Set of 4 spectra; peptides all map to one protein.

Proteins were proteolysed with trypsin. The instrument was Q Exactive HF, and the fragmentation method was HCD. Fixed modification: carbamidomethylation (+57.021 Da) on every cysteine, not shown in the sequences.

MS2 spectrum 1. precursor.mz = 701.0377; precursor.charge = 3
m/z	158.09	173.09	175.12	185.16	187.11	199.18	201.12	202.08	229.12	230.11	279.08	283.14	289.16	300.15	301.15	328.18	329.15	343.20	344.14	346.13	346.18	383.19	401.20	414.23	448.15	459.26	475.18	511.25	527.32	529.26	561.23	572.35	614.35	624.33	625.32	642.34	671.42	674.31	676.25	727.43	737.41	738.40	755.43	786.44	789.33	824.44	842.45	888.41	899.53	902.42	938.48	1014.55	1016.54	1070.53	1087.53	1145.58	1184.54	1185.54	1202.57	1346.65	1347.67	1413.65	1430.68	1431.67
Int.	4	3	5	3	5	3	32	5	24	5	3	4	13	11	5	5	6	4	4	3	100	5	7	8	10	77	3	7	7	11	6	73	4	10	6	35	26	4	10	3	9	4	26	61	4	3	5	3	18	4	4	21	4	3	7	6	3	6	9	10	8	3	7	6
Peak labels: y1 at 175.12 | y3 at 289.16 | y4 at 346.18 | y5 at 459.26 | y6 at 572.35 | y7 at 671.42 | y8 at 786.44 | y9 at 899.53 | y10 at 1014.55 | y11 at 1145.58 | b2 at 229.12 | b3 at 300.15 | b4 at 401.20 | b5 at 529.26 | b6 at 642.34 | b7 at 755.43 | b8 at 842.45 | b10 at 1087.53 | b11 at 1202.57 | b13 at 1430.68 | y1-NH3 at 158.09 | y4-NH3 at 329.15 | b4-H2O at 383.19 | b5-H2O at 511.25 | b6-H2O at 624.33 | b7-H2O at 737.41 | b7-NH3 at 738.40 | b8-H2O at 824.44 | b9-H2O at 938.48 | b11-H2O at 1184.54 | b11-NH3 at 1185.54 | b13-NH3 at 1413.65 | a2 at 201.12 | a6 at 614.35 | a7 at 727.43 | int. AT at 173.09 | int. SN at 202.08 | int. ATQ-H2O at 283.14 | int. ATQ at 301.15 | int. IDV at 328.18 | int. TQL at 343.20 | int. DID at 344.14 | int. IATQ at 414.23 | int. SNMD at 448.15 | int. MDID at 475.18
Top candidate: DIATQLISNMDIDVILGGGR (prob. 99%)

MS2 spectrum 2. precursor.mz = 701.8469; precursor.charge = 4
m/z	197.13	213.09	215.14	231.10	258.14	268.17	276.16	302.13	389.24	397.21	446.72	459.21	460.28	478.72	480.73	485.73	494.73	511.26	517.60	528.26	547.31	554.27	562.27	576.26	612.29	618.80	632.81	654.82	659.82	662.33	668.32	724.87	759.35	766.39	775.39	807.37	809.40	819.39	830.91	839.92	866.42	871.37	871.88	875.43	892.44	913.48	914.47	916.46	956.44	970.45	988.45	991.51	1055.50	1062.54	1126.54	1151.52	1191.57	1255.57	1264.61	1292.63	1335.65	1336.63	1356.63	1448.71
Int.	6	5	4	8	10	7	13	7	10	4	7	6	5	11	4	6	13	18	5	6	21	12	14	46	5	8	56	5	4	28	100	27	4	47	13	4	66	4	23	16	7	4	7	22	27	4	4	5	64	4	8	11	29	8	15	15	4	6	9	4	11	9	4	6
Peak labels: y2 at 276.16 | y3 at 389.24 | y4 at 460.28 | y5 at 547.31 | y6 at 662.33 | y7 at 809.40 | y8 at 956.44 | y8²⁺ at 478.72 | y9 at 1055.50 | y9²⁺ at 528.26 | y10 at 1126.54 | y11 at 1255.57 | y12 at 1356.63 | b7 at 759.35 | b9²⁺ at 459.21 | b10 at 988.45 | b10²⁺ at 494.73 | b11 at 1151.52 | b11²⁺ at 576.26 | b12 at 1264.61 | b12²⁺ at 632.81 | b13 at 1335.65 | b13²⁺ at 668.32 | b14 at 1448.71 | b14²⁺ at 724.87 | b15²⁺ at 775.39 | b16²⁺ at 839.92 | b17²⁺ at 875.43 | y2-H2O at 258.14 | y8-CH4SO at 892.44 | y8-CH4SO²⁺ at 446.72 | y9-CH4SO at 991.51 | y10-CH4SO at 1062.54 | b10-H2O at 970.45 | b10-H2O²⁺ at 485.73 | b13-NH3²⁺ at 659.82 | b15-H2O²⁺ at 766.39 | b16-H2O²⁺ at 830.91 | b17-H2O²⁺ at 866.42 | int. LT-H2O at 197.13 | int. TE-H2O at 213.09 | int. LT at 215.14 | int. TE at 231.10 | int. TEA at 302.13
Top candidate: IDQGHHAGTAYLALTEAVM(ox)FDSAIEK (prob. 99%)

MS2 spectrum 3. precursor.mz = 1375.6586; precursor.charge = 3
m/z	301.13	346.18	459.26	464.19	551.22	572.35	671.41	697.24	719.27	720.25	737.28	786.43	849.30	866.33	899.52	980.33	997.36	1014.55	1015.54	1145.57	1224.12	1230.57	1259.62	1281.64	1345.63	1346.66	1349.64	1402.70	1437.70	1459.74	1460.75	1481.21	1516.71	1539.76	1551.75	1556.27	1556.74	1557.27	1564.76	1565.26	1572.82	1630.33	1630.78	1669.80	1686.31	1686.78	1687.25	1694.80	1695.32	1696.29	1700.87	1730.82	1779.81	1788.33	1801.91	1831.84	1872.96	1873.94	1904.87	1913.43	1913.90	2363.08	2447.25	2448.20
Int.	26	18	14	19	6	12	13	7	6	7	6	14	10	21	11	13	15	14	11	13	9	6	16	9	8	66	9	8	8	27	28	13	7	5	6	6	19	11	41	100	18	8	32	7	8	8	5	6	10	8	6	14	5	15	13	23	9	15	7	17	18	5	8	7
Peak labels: y4 at 346.18 | y5 at 459.26 | y6 at 572.35 | y7 at 671.41 | y8 at 786.43 | y9 at 899.52 | y10 at 1014.55 | y11 at 1145.57 | y12 at 1259.62 | y13 at 1346.66 | y14 at 1459.74 | y15 at 1572.82 | y16 at 1700.87 | y17 at 1801.91 | y18 at 1872.96 | y30²⁺ at 1564.76 | y31²⁺ at 1630.33 | y32²⁺ at 1694.80 | b2 at 301.13 | b3 at 464.19 | b4 at 551.22 | b6 at 737.28 | b7 at 866.33 | b8 at 997.36 | y30-NH3²⁺ at 1556.27 | y32-NH3²⁺ at 1686.31 | b6-H2O at 719.27 | b6-NH3 at 720.25 | b7-NH3 at 849.30 | b8-NH3 at 980.33 | y14 iso1 at 1460.75 | y30²⁺ iso1 at 1565.26
Top candidate: NWYSDAEMPASALQDGCKDIATQLISNMDIDVILGGGR (prob. 90%)

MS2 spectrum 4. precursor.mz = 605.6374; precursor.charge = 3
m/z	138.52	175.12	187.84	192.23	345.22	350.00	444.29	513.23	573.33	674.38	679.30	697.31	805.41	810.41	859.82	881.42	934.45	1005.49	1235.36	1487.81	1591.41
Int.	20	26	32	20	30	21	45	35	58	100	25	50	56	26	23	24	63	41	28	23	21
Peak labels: y1 at 175.12 | y3 at 345.22 | y4 at 444.29 | y5 at 573.33 | y6 at 674.38 | y7 at 805.41 | y8 at 934.45 | y9 at 1005.49 | b5 at 513.23 | b7 at 697.31 | b8 at 810.41 | b9 at 881.42 | b7-H2O at 679.30
Top candidate: NPSVDPSLAEMTEVAVR (prob. 98%)

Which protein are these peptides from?
Alkaline phosphatase (Alpi, F8VPQ6, Mus musculus).

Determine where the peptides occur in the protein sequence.
NWYSDAEMPASALQDGCKDIATQLISNMDIDVILGGGR (187-224), DIATQLISNMDIDVILGGGR (205-224), NPSVDPSLAEMTEVAVR (301-317), IDQGHHAGTAYLALTEAVMFDSAIEK (335-360).

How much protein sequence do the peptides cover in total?
Together they cover 81 out of 554 residues (15%).